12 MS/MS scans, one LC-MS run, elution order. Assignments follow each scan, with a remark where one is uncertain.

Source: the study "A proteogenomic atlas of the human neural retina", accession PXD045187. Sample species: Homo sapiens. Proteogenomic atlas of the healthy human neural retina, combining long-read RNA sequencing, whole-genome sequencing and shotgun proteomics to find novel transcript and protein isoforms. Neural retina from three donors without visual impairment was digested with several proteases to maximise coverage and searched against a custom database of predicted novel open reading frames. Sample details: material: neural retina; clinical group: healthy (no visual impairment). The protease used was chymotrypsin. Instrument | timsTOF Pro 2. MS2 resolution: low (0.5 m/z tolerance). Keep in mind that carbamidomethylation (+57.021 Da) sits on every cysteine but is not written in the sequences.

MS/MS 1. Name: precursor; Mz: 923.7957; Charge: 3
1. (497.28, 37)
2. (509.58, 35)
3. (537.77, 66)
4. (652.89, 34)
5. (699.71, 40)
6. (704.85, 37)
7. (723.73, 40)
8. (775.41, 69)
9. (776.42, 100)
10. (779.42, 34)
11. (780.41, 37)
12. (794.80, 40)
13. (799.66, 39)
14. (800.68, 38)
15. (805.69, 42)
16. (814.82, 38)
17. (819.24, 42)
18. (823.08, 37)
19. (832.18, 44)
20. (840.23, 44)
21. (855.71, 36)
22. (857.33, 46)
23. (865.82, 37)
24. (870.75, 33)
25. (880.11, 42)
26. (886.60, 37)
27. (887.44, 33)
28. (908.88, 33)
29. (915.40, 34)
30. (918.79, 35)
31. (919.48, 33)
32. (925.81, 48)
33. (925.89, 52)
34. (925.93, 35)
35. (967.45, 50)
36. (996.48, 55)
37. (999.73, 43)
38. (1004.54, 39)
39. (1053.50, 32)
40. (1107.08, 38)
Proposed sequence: VVHEKADDLGKGGNEESTKTGNAGSRL (60%) / another sequence or form (40%)
Identified fragments:
1. (497.28, 37) "unknown"
2. (509.58, 35) "unknown"
3. (537.77, 66) "unknown"
4. (652.89, 34) "unknown"
5. (699.71, 40) "unknown"
6. (704.85, 37) "unknown"
7. (723.73, 40) "unknown"
8. (775.41, 69) "y8"
9. (776.42, 100) "unknown"
10. (779.42, 34) "b7"
11. (780.41, 37) "unknown"
12. (794.80, 40) "unknown"
13. (799.66, 39) "unknown"
14. (800.68, 38) "unknown"
15. (805.69, 42) "unknown"
16. (814.82, 38) "unknown"
17. (819.24, 42) "unknown"
18. (823.08, 37) "unknown"
19. (832.18, 44) "unknown"
20. (840.23, 44) "b16²⁺"
21. (855.71, 36) "unknown"
22. (857.33, 46) "unknown"
23. (865.82, 37) "unknown"
24. (870.75, 33) "unknown"
25. (880.11, 42) "unknown"
26. (886.60, 37) "unknown"
27. (887.44, 33) "unknown"
28. (908.88, 33) "unknown"
29. (915.40, 34) "unknown"
30. (918.79, 35) "unknown"
31. (919.48, 33) "unknown"
32. (925.81, 48) "unknown"
33. (925.89, 52) "unknown"
34. (925.93, 35) "unknown"
35. (967.45, 50) "unknown"
36. (996.48, 55) "y20²⁺"
37. (999.73, 43) "unknown"
38. (1004.54, 39) "y10"
39. (1053.50, 32) "y21²⁺"
40. (1107.08, 38) "unknown"

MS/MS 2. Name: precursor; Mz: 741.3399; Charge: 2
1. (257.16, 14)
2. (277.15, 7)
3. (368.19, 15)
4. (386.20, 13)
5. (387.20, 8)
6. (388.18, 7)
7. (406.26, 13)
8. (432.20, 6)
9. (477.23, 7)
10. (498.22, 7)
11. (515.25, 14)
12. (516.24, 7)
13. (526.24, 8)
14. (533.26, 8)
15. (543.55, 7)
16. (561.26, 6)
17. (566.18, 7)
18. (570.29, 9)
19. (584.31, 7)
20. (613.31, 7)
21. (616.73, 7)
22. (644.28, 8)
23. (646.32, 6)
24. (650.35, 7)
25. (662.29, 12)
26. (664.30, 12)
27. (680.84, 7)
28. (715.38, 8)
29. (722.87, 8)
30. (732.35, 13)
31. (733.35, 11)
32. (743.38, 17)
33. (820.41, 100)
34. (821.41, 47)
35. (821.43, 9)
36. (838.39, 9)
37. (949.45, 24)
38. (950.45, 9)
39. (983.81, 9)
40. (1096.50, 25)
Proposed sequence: EAGQFEPSETTAKS (90%)
PTMs: none
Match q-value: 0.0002
Organism: Homo sapiens
Identified fragments:
1. (257.16, 14) "unknown"
2. (277.15, 7) "unknown"
3. (368.19, 15) "b4-H2O"
4. (386.20, 13) "b4"
5. (387.20, 8) "unknown"
6. (388.18, 7) "unknown"
7. (406.26, 13) "y4"
8. (432.20, 6) "unknown"
9. (477.23, 7) "unknown"
10. (498.22, 7) "unknown"
11. (515.25, 14) "b5-H2O"
12. (516.24, 7) "unknown"
13. (526.24, 8) "unknown"
14. (533.26, 8) "b5"
15. (543.55, 7) "unknown"
16. (561.26, 6) "unknown"
17. (566.18, 7) "unknown"
18. (570.29, 9) "unknown"
19. (584.31, 7) "unknown"
20. (613.31, 7) "unknown"
21. (616.73, 7) "unknown"
22. (644.28, 8) "b6-H2O"
23. (646.32, 6) "unknown"
24. (650.35, 7) "unknown"
25. (662.29, 12) "b6"
26. (664.30, 12) "unknown"
27. (680.84, 7) "unknown"
28. (715.38, 8) "unknown"
29. (722.87, 8) "unknown"
30. (732.35, 13) "p-H2O²⁺"
31. (733.35, 11) "unknown"
32. (743.38, 17) "unknown"
33. (820.41, 100) "y8"
34. (821.41, 47) "y8 iso1"
35. (821.43, 9) "unknown"
36. (838.39, 9) "unknown"
37. (949.45, 24) "y9"
38. (950.45, 9) "y9 iso1"
39. (983.81, 9) "unknown"
40. (1096.50, 25) "y10"

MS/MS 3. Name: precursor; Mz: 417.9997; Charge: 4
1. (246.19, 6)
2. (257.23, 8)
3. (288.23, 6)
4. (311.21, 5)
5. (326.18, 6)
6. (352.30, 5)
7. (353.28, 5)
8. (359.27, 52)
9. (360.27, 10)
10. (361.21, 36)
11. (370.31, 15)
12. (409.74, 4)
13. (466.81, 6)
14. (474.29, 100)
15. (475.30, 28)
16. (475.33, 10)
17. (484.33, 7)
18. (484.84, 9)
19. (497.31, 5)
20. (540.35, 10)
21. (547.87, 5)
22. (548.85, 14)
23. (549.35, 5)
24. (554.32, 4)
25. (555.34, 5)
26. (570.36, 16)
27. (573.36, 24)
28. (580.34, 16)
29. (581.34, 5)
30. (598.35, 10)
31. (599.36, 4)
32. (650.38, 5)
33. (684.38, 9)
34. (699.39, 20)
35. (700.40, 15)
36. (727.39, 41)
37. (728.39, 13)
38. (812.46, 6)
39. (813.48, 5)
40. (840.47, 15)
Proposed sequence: KKIPGRVSTEVDARL (99%)
PTMs: none
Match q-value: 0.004
Organism: Homo sapiens
Identified fragments:
1. (246.19, 6) "unknown"
2. (257.23, 8) "b2"
3. (288.23, 6) "y2"
4. (311.21, 5) "unknown"
5. (326.18, 6) "unknown"
6. (352.30, 5) "b3-H2O"
7. (353.28, 5) "b3-NH3"
8. (359.27, 52) "y3"
9. (360.27, 10) "y3 iso1"
10. (361.21, 36) "unknown"
11. (370.31, 15) "b3"
12. (409.74, 4) "unknown"
13. (466.81, 6) "unknown"
14. (474.29, 100) "y4"
15. (475.30, 28) "y4 iso1"
16. (475.33, 10) "unknown"
17. (484.33, 7) "b9²⁺"
18. (484.84, 9) "unknown"
19. (497.31, 5) "unknown"
20. (540.35, 10) "unknown"
21. (547.87, 5) "unknown"
22. (548.85, 14) "b10²⁺"
23. (549.35, 5) "unknown"
24. (554.32, 4) "unknown"
25. (555.34, 5) "y5-H2O"
26. (570.36, 16) "unknown"
27. (573.36, 24) "y5"
28. (580.34, 16) "unknown"
29. (581.34, 5) "unknown"
30. (598.35, 10) "b11²⁺"
31. (599.36, 4) "unknown"
32. (650.38, 5) "y12²⁺"
33. (684.38, 9) "y6-H2O"
34. (699.39, 20) "unknown"
35. (700.40, 15) "unknown"
36. (727.39, 41) "unknown"
37. (728.39, 13) "unknown"
38. (812.46, 6) "unknown"
39. (813.48, 5) "unknown"
40. (840.47, 15) "unknown"

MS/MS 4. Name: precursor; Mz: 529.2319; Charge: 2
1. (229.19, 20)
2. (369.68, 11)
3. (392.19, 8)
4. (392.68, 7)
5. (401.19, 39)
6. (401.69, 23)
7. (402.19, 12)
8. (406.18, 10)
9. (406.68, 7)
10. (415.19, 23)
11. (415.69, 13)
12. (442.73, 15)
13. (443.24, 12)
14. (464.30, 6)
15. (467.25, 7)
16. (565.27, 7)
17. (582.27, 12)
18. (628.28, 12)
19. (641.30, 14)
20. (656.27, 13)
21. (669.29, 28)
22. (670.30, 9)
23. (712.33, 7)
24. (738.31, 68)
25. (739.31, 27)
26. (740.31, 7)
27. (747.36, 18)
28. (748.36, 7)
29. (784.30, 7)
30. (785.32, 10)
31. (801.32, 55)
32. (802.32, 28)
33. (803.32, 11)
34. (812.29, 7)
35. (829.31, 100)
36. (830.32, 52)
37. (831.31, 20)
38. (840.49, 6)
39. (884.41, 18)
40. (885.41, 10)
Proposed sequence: (+42.01)-MHRDSCPL (95%)
PTMs: acetylation on the N-terminus
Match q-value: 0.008
Organism: Homo sapiens
Identified fragments:
1. (229.19, 20) "y2"
2. (369.68, 11) "unknown"
3. (392.19, 8) "unknown"
4. (392.68, 7) "unknown"
5. (401.19, 39) "unknown"
6. (401.69, 23) "unknown"
7. (402.19, 12) "unknown"
8. (406.18, 10) "unknown"
9. (406.68, 7) "unknown"
10. (415.19, 23) "b6²⁺"
11. (415.69, 13) "unknown"
12. (442.73, 15) "y7²⁺"
13. (443.24, 12) "unknown"
14. (464.30, 6) "unknown"
15. (467.25, 7) "b3"
16. (565.27, 7) "b4-NH3"
17. (582.27, 12) "b4"
18. (628.28, 12) "unknown"
19. (641.30, 14) "a5"
20. (656.27, 13) "unknown"
21. (669.29, 28) "b5"
22. (670.30, 9) "b5 iso1"
23. (712.33, 7) "unknown"
24. (738.31, 68) "unknown"
25. (739.31, 27) "unknown"
26. (740.31, 7) "unknown"
27. (747.36, 18) "y6"
28. (748.36, 7) "y6 iso1"
29. (784.30, 7) "unknown"
30. (785.32, 10) "unknown"
31. (801.32, 55) "a6"
32. (802.32, 28) "unknown"
33. (803.32, 11) "unknown"
34. (812.29, 7) "b6-NH3"
35. (829.31, 100) "b6"
36. (830.32, 52) "b6 iso1"
37. (831.31, 20) "unknown"
38. (840.49, 6) "unknown"
39. (884.41, 18) "y7"
40. (885.41, 10) "y7 iso1"

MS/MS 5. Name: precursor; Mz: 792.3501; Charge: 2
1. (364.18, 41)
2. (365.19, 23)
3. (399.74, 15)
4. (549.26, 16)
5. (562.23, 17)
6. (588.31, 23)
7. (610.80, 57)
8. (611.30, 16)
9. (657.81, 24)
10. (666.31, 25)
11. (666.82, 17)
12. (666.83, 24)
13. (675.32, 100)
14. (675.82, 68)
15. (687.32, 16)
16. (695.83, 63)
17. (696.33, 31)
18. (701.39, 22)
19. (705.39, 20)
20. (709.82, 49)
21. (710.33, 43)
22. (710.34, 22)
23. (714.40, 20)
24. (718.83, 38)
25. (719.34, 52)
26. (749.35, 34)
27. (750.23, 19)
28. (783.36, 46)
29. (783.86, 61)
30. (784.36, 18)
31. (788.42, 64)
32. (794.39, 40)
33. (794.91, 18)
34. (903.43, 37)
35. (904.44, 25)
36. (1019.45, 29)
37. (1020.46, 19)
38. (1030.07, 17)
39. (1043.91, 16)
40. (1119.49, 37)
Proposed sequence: SFETTDDSLREHF (99%)
PTMs: none
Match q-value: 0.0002
Organism: Homo sapiens
Identified fragments:
1. (364.18, 41) "b3"
2. (365.19, 23) "unknown"
3. (399.74, 15) "unknown"
4. (549.26, 16) "b5-NH3"
5. (562.23, 17) "unknown"
6. (588.31, 23) "y4"
7. (610.80, 57) "y10²⁺"
8. (611.30, 16) "unknown"
9. (657.81, 24) "unknown"
10. (666.31, 25) "y11-H2O²⁺"
11. (666.82, 17) "unknown"
12. (666.83, 24) "unknown"
13. (675.32, 100) "y11²⁺"
14. (675.82, 68) "unknown"
15. (687.32, 16) "unknown"
16. (695.83, 63) "unknown"
17. (696.33, 31) "unknown"
18. (701.39, 22) "y5"
19. (705.39, 20) "unknown"
20. (709.82, 49) "b12²⁺"
21. (710.33, 43) "unknown"
22. (710.34, 22) "unknown"
23. (714.40, 20) "unknown"
24. (718.83, 38) "unknown"
25. (719.34, 52) "unknown"
26. (749.35, 34) "unknown"
27. (750.23, 19) "unknown"
28. (783.36, 46) "p-H2O²⁺"
29. (783.86, 61) "unknown"
30. (784.36, 18) "unknown"
31. (788.42, 64) "y6"
32. (794.39, 40) "unknown"
33. (794.91, 18) "unknown"
34. (903.43, 37) "y7"
35. (904.44, 25) "y7 iso1"
36. (1019.45, 29) "unknown"
37. (1020.46, 19) "unknown"
38. (1030.07, 17) "unknown"
39. (1043.91, 16) "unknown"
40. (1119.49, 37) "y9"

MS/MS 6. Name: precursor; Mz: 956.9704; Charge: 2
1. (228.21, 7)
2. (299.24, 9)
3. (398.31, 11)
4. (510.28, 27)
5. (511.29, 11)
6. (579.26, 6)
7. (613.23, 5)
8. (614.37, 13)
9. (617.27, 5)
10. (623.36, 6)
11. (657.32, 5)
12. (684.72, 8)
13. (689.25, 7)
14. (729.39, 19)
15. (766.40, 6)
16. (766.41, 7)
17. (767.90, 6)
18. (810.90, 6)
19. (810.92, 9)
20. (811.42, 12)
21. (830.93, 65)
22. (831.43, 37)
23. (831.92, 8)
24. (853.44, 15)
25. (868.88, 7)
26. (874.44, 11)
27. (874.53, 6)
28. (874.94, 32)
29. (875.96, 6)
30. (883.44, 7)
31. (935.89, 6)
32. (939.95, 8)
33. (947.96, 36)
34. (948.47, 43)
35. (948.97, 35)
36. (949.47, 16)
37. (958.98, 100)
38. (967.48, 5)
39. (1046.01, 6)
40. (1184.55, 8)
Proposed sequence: VKGLSEDTTEETLKESF (99%)
PTMs: none
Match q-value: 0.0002
Organism: Homo sapiens
Identified fragments:
1. (228.21, 7) "b2"
2. (299.24, 9) "unknown"
3. (398.31, 11) "b4"
4. (510.28, 27) "y4"
5. (511.29, 11) "y4 iso1"
6. (579.26, 6) "unknown"
7. (613.23, 5) "unknown"
8. (614.37, 13) "b6"
9. (617.27, 5) "unknown"
10. (623.36, 6) "y5"
11. (657.32, 5) "unknown"
12. (684.72, 8) "unknown"
13. (689.25, 7) "unknown"
14. (729.39, 19) "b7"
15. (766.40, 6) "unknown"
16. (766.41, 7) "b14²⁺"
17. (767.90, 6) "unknown"
18. (810.90, 6) "unknown"
19. (810.92, 9) "unknown"
20. (811.42, 12) "unknown"
21. (830.93, 65) "b15²⁺"
22. (831.43, 37) "unknown"
23. (831.92, 8) "unknown"
24. (853.44, 15) "y7"
25. (868.88, 7) "unknown"
26. (874.44, 11) "b16²⁺"
27. (874.53, 6) "unknown"
28. (874.94, 32) "unknown"
29. (875.96, 6) "unknown"
30. (883.44, 7) "unknown"
31. (935.89, 6) "unknown"
32. (939.95, 8) "unknown"
33. (947.96, 36) "p-H2O²⁺"
34. (948.47, 43) "unknown"
35. (948.97, 35) "unknown"
36. (949.47, 16) "unknown"
37. (958.98, 100) "unknown"
38. (967.48, 5) "unknown"
39. (1046.01, 6) "unknown"
40. (1184.55, 8) "y10"

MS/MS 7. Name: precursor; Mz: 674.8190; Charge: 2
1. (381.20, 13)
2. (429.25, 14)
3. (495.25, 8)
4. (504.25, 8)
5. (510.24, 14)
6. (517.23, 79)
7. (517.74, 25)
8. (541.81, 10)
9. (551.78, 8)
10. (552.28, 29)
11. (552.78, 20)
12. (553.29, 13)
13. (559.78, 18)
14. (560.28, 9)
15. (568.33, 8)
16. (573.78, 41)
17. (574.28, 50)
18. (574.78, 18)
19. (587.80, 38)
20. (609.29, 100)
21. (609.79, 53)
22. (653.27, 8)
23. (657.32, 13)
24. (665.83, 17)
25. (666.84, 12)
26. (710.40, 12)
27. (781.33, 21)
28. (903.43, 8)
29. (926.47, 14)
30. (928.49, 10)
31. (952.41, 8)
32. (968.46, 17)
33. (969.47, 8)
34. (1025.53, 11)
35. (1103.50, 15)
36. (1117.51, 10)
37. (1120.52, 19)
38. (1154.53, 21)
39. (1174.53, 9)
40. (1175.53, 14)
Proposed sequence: GHWEEAAHDLAL (99%)
PTMs: none
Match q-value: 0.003
Identified fragments:
1. (381.20, 13) "b3"
2. (429.25, 14) "unknown"
3. (495.25, 8) "unknown"
4. (504.25, 8) "unknown"
5. (510.24, 14) "b4"
6. (517.23, 79) "b9²⁺"
7. (517.74, 25) "unknown"
8. (541.81, 10) "unknown"
9. (551.78, 8) "unknown"
10. (552.28, 29) "unknown"
11. (552.78, 20) "unknown"
12. (553.29, 13) "unknown"
13. (559.78, 18) "unknown"
14. (560.28, 9) "unknown"
15. (568.33, 8) "y5"
16. (573.78, 41) "b10²⁺"
17. (574.28, 50) "unknown"
18. (574.78, 18) "unknown"
19. (587.80, 38) "unknown"
20. (609.29, 100) "b11²⁺"
21. (609.79, 53) "unknown"
22. (653.27, 8) "unknown"
23. (657.32, 13) "unknown"
24. (665.83, 17) "p-H2O²⁺"
25. (666.84, 12) "unknown"
26. (710.40, 12) "y7"
27. (781.33, 21) "b7"
28. (903.43, 8) "unknown"
29. (926.47, 14) "unknown"
30. (928.49, 10) "unknown"
31. (952.41, 8) "unknown"
32. (968.46, 17) "y9"
33. (969.47, 8) "y9 iso1"
34. (1025.53, 11) "unknown"
35. (1103.50, 15) "unknown"
36. (1117.51, 10) "unknown"
37. (1120.52, 19) "unknown"
38. (1154.53, 21) "y10"
39. (1174.53, 9) "unknown"
40. (1175.53, 14) "unknown"

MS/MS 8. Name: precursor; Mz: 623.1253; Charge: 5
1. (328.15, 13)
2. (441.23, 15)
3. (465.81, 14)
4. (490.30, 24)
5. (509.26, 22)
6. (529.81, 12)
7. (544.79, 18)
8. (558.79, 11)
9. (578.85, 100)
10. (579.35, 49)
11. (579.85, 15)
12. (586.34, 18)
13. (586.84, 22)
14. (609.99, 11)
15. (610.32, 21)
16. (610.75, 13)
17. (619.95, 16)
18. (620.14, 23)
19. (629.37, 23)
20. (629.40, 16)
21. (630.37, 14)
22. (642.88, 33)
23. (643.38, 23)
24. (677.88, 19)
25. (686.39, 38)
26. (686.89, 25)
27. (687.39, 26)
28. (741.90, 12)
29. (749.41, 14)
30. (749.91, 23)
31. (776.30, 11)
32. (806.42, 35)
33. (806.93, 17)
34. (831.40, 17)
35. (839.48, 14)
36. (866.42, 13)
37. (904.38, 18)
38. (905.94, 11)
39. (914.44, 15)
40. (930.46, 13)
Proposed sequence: KM(+15.99)ITPEDVKLLPDDENTPEKRAEKIW (90%)
PTMs: oxidation on M2
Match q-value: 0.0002
Organism: Homo sapiens
Identified fragments:
1. (328.15, 13) "unknown"
2. (441.23, 15) "unknown"
3. (465.81, 14) "b8²⁺ or y7²⁺"
4. (490.30, 24) "b4"
5. (509.26, 22) "unknown"
6. (529.81, 12) "b9²⁺"
7. (544.79, 18) "unknown"
8. (558.79, 11) "unknown"
9. (578.85, 100) "y9²⁺"
10. (579.35, 49) "unknown"
11. (579.85, 15) "unknown"
12. (586.34, 18) "b10²⁺"
13. (586.84, 22) "unknown"
14. (609.99, 11) "unknown"
15. (610.32, 21) "y15³⁺"
16. (610.75, 13) "unknown"
17. (619.95, 16) "unknown"
18. (620.14, 23) "unknown"
19. (629.37, 23) "y5-NH3 or y10²⁺"
20. (629.40, 16) "unknown"
21. (630.37, 14) "unknown"
22. (642.88, 33) "b11²⁺"
23. (643.38, 23) "unknown"
24. (677.88, 19) "unknown"
25. (686.39, 38) "y11²⁺"
26. (686.89, 25) "unknown"
27. (687.39, 26) "unknown"
28. (741.90, 12) "unknown"
29. (749.41, 14) "unknown"
30. (749.91, 23) "unknown"
31. (776.30, 11) "unknown"
32. (806.42, 35) "b14²⁺"
33. (806.93, 17) "unknown"
34. (831.40, 17) "b7"
35. (839.48, 14) "unknown"
36. (866.42, 13) "unknown"
37. (904.38, 18) "unknown"
38. (905.94, 11) "unknown"
39. (914.44, 15) "y15²⁺"
40. (930.46, 13) "y7 or b8"

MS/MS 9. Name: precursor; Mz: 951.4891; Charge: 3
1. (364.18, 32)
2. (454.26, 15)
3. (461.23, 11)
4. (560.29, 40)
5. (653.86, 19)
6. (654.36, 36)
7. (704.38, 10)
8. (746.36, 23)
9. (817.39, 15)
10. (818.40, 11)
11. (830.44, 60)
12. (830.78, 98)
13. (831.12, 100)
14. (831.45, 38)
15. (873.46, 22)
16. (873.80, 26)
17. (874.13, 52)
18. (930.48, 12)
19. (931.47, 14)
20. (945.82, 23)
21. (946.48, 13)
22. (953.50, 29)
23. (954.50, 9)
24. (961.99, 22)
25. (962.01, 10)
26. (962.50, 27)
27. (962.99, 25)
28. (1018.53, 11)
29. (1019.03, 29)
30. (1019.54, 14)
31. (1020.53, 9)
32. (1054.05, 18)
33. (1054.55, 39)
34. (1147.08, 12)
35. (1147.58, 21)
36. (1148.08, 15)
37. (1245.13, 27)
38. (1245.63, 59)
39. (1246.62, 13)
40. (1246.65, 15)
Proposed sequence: AYEPVWAIGTGKTATPQQAQEVHEKL (90%)
PTMs: none
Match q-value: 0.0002
Organism: Homo sapiens
Identified fragments:
1. (364.18, 32) "b3"
2. (454.26, 15) "unknown"
3. (461.23, 11) "b4"
4. (560.29, 40) "b5"
5. (653.86, 19) "y11²⁺"
6. (654.36, 36) "unknown"
7. (704.38, 10) "y12²⁺"
8. (746.36, 23) "b6"
9. (817.39, 15) "b7"
10. (818.40, 11) "unknown"
11. (830.44, 60) "unknown"
12. (830.78, 98) "y23³⁺"
13. (831.12, 100) "unknown"
14. (831.45, 38) "unknown"
15. (873.46, 22) "unknown"
16. (873.80, 26) "unknown"
17. (874.13, 52) "unknown"
18. (930.48, 12) "b8"
19. (931.47, 14) "unknown"
20. (945.82, 23) "p-H2O³⁺"
21. (946.48, 13) "unknown"
22. (953.50, 29) "y8"
23. (954.50, 9) "y8 iso1"
24. (961.99, 22) "unknown"
25. (962.01, 10) "unknown"
26. (962.50, 27) "y18²⁺"
27. (962.99, 25) "unknown"
28. (1018.53, 11) "unknown"
29. (1019.03, 29) "y19²⁺"
30. (1019.54, 14) "unknown"
31. (1020.53, 9) "unknown"
32. (1054.05, 18) "unknown"
33. (1054.55, 39) "y20²⁺"
34. (1147.08, 12) "unknown"
35. (1147.58, 21) "y21²⁺"
36. (1148.08, 15) "unknown"
37. (1245.13, 27) "unknown"
38. (1245.63, 59) "y23²⁺"
39. (1246.62, 13) "unknown"
40. (1246.65, 15) "unknown"

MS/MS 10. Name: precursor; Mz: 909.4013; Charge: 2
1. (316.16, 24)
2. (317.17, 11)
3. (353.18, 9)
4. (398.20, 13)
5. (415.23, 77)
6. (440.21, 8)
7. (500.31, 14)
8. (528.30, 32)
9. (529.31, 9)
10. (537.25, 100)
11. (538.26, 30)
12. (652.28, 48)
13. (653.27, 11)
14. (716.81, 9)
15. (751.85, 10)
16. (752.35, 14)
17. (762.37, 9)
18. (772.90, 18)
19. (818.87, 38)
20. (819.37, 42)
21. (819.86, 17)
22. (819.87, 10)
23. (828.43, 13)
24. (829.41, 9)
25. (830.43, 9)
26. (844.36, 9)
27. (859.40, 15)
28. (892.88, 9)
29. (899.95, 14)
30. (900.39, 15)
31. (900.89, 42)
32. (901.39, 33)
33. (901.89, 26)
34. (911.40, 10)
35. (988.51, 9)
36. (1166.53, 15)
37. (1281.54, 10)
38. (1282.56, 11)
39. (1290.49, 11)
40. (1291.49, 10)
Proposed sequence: WEVISDEHGIDPSGNY (99%)
PTMs: none
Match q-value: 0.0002
Organism: Homo sapiens
Identified fragments:
1. (316.16, 24) "b2"
2. (317.17, 11) "unknown"
3. (353.18, 9) "y3"
4. (398.20, 13) "b3-NH3"
5. (415.23, 77) "b3"
6. (440.21, 8) "y4"
7. (500.31, 14) "a4"
8. (528.30, 32) "b4"
9. (529.31, 9) "b4 iso1"
10. (537.25, 100) "y5"
11. (538.26, 30) "y5 iso1"
12. (652.28, 48) "y6"
13. (653.27, 11) "y6 iso1"
14. (716.81, 9) "unknown"
15. (751.85, 10) "y14²⁺"
16. (752.35, 14) "unknown"
17. (762.37, 9) "unknown"
18. (772.90, 18) "unknown"
19. (818.87, 38) "b15²⁺"
20. (819.37, 42) "unknown"
21. (819.86, 17) "unknown"
22. (819.87, 10) "unknown"
23. (828.43, 13) "unknown"
24. (829.41, 9) "unknown"
25. (830.43, 9) "unknown"
26. (844.36, 9) "unknown"
27. (859.40, 15) "b7"
28. (892.88, 9) "unknown"
29. (899.95, 14) "unknown"
30. (900.39, 15) "unknown"
31. (900.89, 42) "p-H2O²⁺"
32. (901.39, 33) "unknown"
33. (901.89, 26) "unknown"
34. (911.40, 10) "unknown"
35. (988.51, 9) "unknown"
36. (1166.53, 15) "b10"
37. (1281.54, 10) "b11"
38. (1282.56, 11) "unknown"
39. (1290.49, 11) "y12"
40. (1291.49, 10) "y12 iso1"

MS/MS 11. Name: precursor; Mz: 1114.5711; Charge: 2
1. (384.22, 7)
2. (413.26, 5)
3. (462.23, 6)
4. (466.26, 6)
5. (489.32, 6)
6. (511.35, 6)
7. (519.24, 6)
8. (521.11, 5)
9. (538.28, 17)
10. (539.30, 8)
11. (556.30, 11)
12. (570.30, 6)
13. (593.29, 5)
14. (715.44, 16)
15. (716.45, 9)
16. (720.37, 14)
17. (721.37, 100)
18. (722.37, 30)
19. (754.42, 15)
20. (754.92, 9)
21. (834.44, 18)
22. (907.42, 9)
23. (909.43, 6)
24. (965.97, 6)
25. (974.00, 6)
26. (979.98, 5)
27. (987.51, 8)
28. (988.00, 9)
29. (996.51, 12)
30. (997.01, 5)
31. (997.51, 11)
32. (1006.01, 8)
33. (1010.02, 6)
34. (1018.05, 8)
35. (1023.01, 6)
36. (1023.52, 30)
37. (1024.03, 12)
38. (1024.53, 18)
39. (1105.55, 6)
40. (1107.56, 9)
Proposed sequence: YNPSGPPPPPPPPVIPSAQTAF (90%)
PTMs: none
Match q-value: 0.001
Organism: Homo sapiens
Identified fragments:
1. (384.22, 7) "unknown"
2. (413.26, 5) "unknown"
3. (462.23, 6) "b4"
4. (466.26, 6) "y4"
5. (489.32, 6) "unknown"
6. (511.35, 6) "unknown"
7. (519.24, 6) "unknown"
8. (521.11, 5) "unknown"
9. (538.28, 17) "unknown"
10. (539.30, 8) "unknown"
11. (556.30, 11) "unknown"
12. (570.30, 6) "unknown"
13. (593.29, 5) "unknown"
14. (715.44, 16) "unknown"
15. (716.45, 9) "unknown"
16. (720.37, 14) "unknown"
17. (721.37, 100) "y7"
18. (722.37, 30) "y7 iso1"
19. (754.42, 15) "unknown"
20. (754.92, 9) "unknown"
21. (834.44, 18) "y8"
22. (907.42, 9) "b9"
23. (909.43, 6) "unknown"
24. (965.97, 6) "unknown"
25. (974.00, 6) "unknown"
26. (979.98, 5) "unknown"
27. (987.51, 8) "b10-NH3"
28. (988.00, 9) "unknown"
29. (996.51, 12) "unknown"
30. (997.01, 5) "unknown"
31. (997.51, 11) "unknown"
32. (1006.01, 8) "unknown"
33. (1010.02, 6) "unknown"
34. (1018.05, 8) "unknown"
35. (1023.01, 6) "unknown"
36. (1023.52, 30) "unknown"
37. (1024.03, 12) "unknown"
38. (1024.53, 18) "unknown"
39. (1105.55, 6) "p-H2O²⁺"
40. (1107.56, 9) "unknown"

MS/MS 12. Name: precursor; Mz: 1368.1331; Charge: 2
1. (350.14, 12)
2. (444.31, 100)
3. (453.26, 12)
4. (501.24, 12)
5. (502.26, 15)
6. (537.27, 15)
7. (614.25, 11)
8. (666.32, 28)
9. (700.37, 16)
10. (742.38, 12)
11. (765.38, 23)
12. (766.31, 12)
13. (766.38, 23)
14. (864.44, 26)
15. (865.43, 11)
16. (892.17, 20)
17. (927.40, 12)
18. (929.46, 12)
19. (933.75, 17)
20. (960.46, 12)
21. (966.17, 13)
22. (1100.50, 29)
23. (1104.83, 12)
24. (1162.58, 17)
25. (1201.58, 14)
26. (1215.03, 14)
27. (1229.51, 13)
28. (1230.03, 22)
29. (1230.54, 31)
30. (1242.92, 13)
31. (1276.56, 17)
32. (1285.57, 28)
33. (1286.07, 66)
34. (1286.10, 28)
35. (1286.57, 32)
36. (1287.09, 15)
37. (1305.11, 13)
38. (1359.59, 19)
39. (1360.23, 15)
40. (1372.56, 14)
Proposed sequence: KTTIPEEEEEEEEAAGVVVEEELF (90%)
PTMs: none
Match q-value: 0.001
Organism: Homo sapiens
Identified fragments:
1. (350.14, 12) "unknown"
2. (444.31, 100) "b4"
3. (453.26, 12) "unknown"
4. (501.24, 12) "unknown"
5. (502.26, 15) "unknown"
6. (537.27, 15) "y4"
7. (614.25, 11) "unknown"
8. (666.32, 28) "y5"
9. (700.37, 16) "unknown"
10. (742.38, 12) "unknown"
11. (765.38, 23) "y6"
12. (766.31, 12) "y6 iso1"
13. (766.38, 23) "unknown"
14. (864.44, 26) "y7"
15. (865.43, 11) "y7 iso1"
16. (892.17, 20) "unknown"
17. (927.40, 12) "unknown"
18. (929.46, 12) "unknown"
19. (933.75, 17) "unknown"
20. (960.46, 12) "unknown"
21. (966.17, 13) "unknown"
22. (1100.50, 29) "unknown"
23. (1104.83, 12) "unknown"
24. (1162.58, 17) "y11"
25. (1201.58, 14) "unknown"
26. (1215.03, 14) "unknown"
27. (1229.51, 13) "unknown"
28. (1230.03, 22) "unknown"
29. (1230.54, 31) "unknown"
30. (1242.92, 13) "unknown"
31. (1276.56, 17) "unknown"
32. (1285.57, 28) "unknown"
33. (1286.07, 66) "b23²⁺"
34. (1286.10, 28) "unknown"
35. (1286.57, 32) "unknown"
36. (1287.09, 15) "unknown"
37. (1305.11, 13) "unknown"
38. (1359.59, 19) "unknown"
39. (1360.23, 15) "unknown"
40. (1372.56, 14) "unknown"